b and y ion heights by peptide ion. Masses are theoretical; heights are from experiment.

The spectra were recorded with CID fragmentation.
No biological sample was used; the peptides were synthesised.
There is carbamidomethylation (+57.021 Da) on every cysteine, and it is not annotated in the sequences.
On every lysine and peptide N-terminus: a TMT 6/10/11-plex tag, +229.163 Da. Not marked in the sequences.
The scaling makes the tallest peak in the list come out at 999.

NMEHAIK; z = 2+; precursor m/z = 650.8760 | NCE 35
344.2131 / 260 "b1+"
349.2315 / 20 "y4++"
371.1812 / 20 "b4++"
376.2757 / 999 "y1+"
406.6998 / 30 "b5++"
413.7528 / 20 "y5++"
463.2418 / 30 "b6++"
475.2536 / 260 "b2+"
479.2731 / 40 "y6++"
489.3598 / 589 "y2+"
560.3969 / 569 "y3+"
604.2962 / 929 "b3+"
697.4558 / 839 "y4+"
741.3551 / 470 "b4+"
812.3922 / 629 "b5+"
826.4984 / 290 "y5+"
925.4763 / 559 "b6+"
957.5389 / 240 "y6+"

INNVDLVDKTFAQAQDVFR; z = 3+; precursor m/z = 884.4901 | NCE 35
322.1874 / 10 "y2+"
343.2543 / 50 "b1+"
421.2558 / 200 "y3+"
457.2972 / 20 "b2+"
536.2827 / 20 "y4+"
571.3401 / 40 "b3+"
664.3413 / 20 "y5+"
670.4086 / 40 "b4+"
735.3784 / 150 "y6+"
770.4277 / 999 "y11++"
785.4355 / 420 "b5+"
785.9639 / 150 "b10++"
827.9412 / 70 "y12++"
859.4981 / 90 "b11++"
863.4370 / 60 "y7+"
877.4753 / 10 "y13++"
895.0167 / 60 "b12++"
898.5195 / 50 "b6+"
934.4741 / 629 "y8+"
959.0460 / 120 "b13++"
991.5309 / 70 "y15++"
994.5645 / 60 "b14++"
997.5880 / 60 "b7+"
1041.0651 / 30 "y16++"
1058.5938 / 80 "b15++"
1081.5425 / 80 "y9+"
1098.0865 / 40 "y17++"
1112.6149 / 350 "b8+"
1116.1073 / 519 "b16++"
1155.1080 / 210 "y18++"
1165.6415 / 70 "b17++"
1182.5902 / 40 "y10+"
1239.1757 / 150 "b18++"
1539.8481 / 20 "y11+"
1654.8750 / 10 "y12+"

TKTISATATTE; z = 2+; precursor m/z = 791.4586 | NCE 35
249.1081 / 10 "y2+"
331.2179 / 10 "b1+"
350.1558 / 10 "y3+"
495.3234 / 100 "b5++"
522.2406 / 40 "y5+"
530.8420 / 90 "b6++"
581.3658 / 529 "b7++"
593.2777 / 10 "y6+"
616.8843 / 779 "b8++"
626.3533 / 10 "y10++"
667.4082 / 999 "b9++"
688.4758 / 30 "b2+"
717.9321 / 300 "b10++"
902.6075 / 80 "b4+"
989.6395 / 70 "b5+"
1060.6766 / 90 "b6+"
1161.7244 / 80 "b7+"
1232.7615 / 90 "b8+"
1251.6993 / 10 "y10+"
1333.8091 / 40 "b9+"

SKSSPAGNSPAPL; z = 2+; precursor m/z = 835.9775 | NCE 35
397.2445 / 20 "y4+"
484.2766 / 10 "y5+"
508.8107 / 20 "b6++"
537.3214 / 10 "b7++"
594.3429 / 110 "b8++"
637.8589 / 220 "b9++"
655.3409 / 50 "y7+"
674.4601 / 20 "b2+"
677.8801 / 50 "y12++"
686.3853 / 60 "b10++"
721.9038 / 999 "b11++"
761.4922 / 30 "b3+"
770.4302 / 80 "b12++"
823.4308 / 30 "y9+"
848.5242 / 40 "b4+"
1016.6141 / 50 "b6+"
1073.6355 / 20 "b7+"
1187.6785 / 50 "b8+"
1274.7104 / 110 "b9+"
1442.8004 / 60 "b11+"

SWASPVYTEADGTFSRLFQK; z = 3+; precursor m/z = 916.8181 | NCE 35
317.2022 / 30 "b1+"
376.2757 / 70 "y1+"
460.7976 / 10 "y5++"
503.2816 / 60 "b2+"
504.3343 / 60 "y2+"
574.3187 / 80 "b3+"
628.3716 / 20 "y8++"
651.4027 / 60 "y3+"
656.8824 / 999 "y9++"
661.3507 / 120 "b4+"
714.3959 / 20 "y10++"
749.9144 / 130 "y11++"
758.4034 / 10 "b5+"
764.4868 / 60 "y4+"
814.4357 / 20 "y12++"
857.4719 / 80 "b6+"
864.9595 / 30 "y13++"
946.4912 / 50 "y14++"
992.9838 / 20 "b16++"
996.0254 / 20 "y15++"
1007.6199 / 20 "y6+"
1020.5352 / 40 "b7+"
1044.5518 / 210 "y16++"
1049.5258 / 20 "b17++"
1088.0679 / 160 "y17++"
1121.5829 / 20 "b8+"
1123.0599 / 30 "b18++"
1123.5864 / 140 "y18++"
1154.6884 / 30 "y7+"
1187.0892 / 30 "b19++"
1216.6260 / 90 "y19++"
1250.6255 / 50 "b9+"
1312.7574 / 60 "y9+"
1321.6626 / 10 "b10+"
1436.6896 / 160 "b11+"
1498.8215 / 10 "y11+"

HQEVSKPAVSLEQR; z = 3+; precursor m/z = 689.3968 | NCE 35
248.1475 / 20 "b2++"
303.1775 / 240 "y2+"
367.2291 / 80 "b1+"
432.2201 / 20 "y3+"
495.2877 / 60 "b2+"
545.3042 / 20 "y4+"
584.3480 / 430 "b6++"
624.3303 / 130 "b3+"
628.8798 / 60 "y9++"
632.3362 / 130 "y5+"
668.3929 / 200 "b8++"
672.3959 / 120 "y10++"
717.9271 / 170 "b9++"
721.9301 / 140 "y11++"
723.3987 / 50 "b4+"
731.4046 / 40 "y6+"
761.4431 / 100 "b10++"
786.4514 / 110 "y12++"
802.4418 / 30 "y7+"
810.4307 / 40 "b5+"
817.9852 / 140 "b11++"
850.4807 / 280 "y13++"
882.5065 / 999 "b12++"
899.4945 / 320 "y8+"
946.5357 / 270 "b13++"
1167.6886 / 20 "b6+"
1343.7844 / 10 "y10+"

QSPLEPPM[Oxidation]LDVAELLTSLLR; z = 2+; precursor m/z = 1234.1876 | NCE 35
358.2288 / 42 "b1+"
445.2608 / 125 "b2+"
655.3976 / 166 "b4+"
784.4402 / 999 "b5+"
815.5349 / 83 "y7+"
842.4711 / 83 "y15++"
1015.6146 / 42 "y9+"
1114.6830 / 291 "y10+"
1353.6921 / 83 "b10+"
1683.9349 / 500 "y15+"